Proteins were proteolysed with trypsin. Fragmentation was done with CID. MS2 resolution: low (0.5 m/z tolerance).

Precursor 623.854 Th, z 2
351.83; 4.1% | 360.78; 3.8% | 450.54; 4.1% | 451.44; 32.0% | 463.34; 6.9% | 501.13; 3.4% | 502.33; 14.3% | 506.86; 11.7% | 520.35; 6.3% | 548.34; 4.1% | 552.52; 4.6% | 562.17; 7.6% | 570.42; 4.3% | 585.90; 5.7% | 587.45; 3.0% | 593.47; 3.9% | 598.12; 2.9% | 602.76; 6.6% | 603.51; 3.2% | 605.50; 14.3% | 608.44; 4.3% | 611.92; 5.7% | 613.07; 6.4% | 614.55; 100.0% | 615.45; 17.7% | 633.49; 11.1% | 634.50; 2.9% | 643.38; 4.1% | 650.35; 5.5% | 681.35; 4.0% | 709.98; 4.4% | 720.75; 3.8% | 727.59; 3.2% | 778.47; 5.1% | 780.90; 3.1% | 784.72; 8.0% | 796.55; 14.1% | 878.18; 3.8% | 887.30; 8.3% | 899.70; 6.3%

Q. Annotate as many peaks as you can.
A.
- 451.44: y1
- 463.34: b4
- 502.33: b5-H2O
- 506.86: y6 2+
- 520.35: b5
- 605.50: a6
- 614.55: y2
- 633.49: b6
- 634.50: b6 13C
- 727.59: y3
- 778.47: b7-H2O
- 784.72: y4
- 796.55: b7
- 899.70: y5

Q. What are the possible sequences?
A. SFLDGIYK[+304.2071] - very high, 99%

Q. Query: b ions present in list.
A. b4, b5, b6 and b7.

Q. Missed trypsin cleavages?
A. It has none.